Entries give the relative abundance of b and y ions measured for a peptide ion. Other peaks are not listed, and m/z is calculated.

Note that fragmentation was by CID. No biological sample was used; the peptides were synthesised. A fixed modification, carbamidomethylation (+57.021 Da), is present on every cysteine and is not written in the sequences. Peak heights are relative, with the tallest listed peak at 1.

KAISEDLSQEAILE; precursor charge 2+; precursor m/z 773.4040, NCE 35
261.145,0.29 <y2>
313.223,0.04 <b3>
374.229,0.05 <y3>
379.208,0.01 <b7^2+>
400.255,0.02 <b4>
422.724,0.01 <b8^2+>
445.266,0.05 <y4>
486.753,0.01 <b9^2+>
529.298,0.11 <b5>
551.275,0.09 <b10^2+>
574.308,0.05 <y5>
586.793,0.45 <b11^2+>
643.335,0.76 <b12^2+>
699.877,0.74 <b13^2+>
702.367,0.06 <y6>
757.409,0.21 <b7>
789.399,0.06 <y7>
844.441,0.09 <b8>
902.483,0.03 <y8>
972.500,0.10 <b9>
1017.510,0.03 <y9>
1101.542,0.11 <b10>
1146.552,0.01 <y10>
1172.579,0.40 <b11>
1233.584,0.05 <y11>
1285.663,1.00 <b12>
1346.669,0.01 <y12>
1398.747,0.02 <b13>
1417.706,0.01 <y13>

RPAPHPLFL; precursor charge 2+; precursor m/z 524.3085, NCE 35
254.161,0.03 <b2>
279.170,0.13 <y2>
280.159,0.09 <b5^2+>
325.198,0.01 <b3>
328.685,0.07 <b6^2+>
362.213,0.01 <y6^2+>
385.227,0.69 <b7^2+>
392.254,0.01 <y3>
422.251,0.01 <b4>
446.258,0.01 <y8^2+>
458.761,1.00 <b8^2+>
489.307,0.34 <y4>
559.310,0.59 <b5>
626.366,0.01 <y5>
656.363,0.01 <b6>
723.419,0.02 <y6>
769.447,0.16 <b7>
794.456,0.03 <y7>
891.509,0.02 <y8>
916.515,0.01 <b8>

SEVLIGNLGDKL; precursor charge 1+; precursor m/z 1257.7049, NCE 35
375.224,0.01 <y3>
429.234,0.15 <b4>
432.245,0.10 <y4>
542.318,0.14 <b5>
545.329,0.24 <y5>
599.340,0.05 <b6>
659.372,0.20 <y6>
713.383,0.09 <b7>
716.394,1.00 <y7>
826.467,0.34 <b8>
829.478,0.42 <y8>
883.488,0.04 <b9>
942.562,0.44 <y9>
998.515,0.18 <b10>
1041.630,0.44 <y10>
1126.610,0.12 <b11>
1170.673,0.01 <y11>

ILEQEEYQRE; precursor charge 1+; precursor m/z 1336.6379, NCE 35
432.220,0.03 <y3>
484.277,0.02 <b4>
595.283,0.55 <y4>
613.319,0.03 <b5>
724.326,0.62 <y5>
742.362,0.07 <b6>
853.369,0.09 <y6>
905.425,0.10 <b7>
981.427,1.00 <y7>
1033.484,0.08 <b8>
1110.470,0.16 <y8>
1189.585,0.74 <b9>
1223.554,0.09 <y9>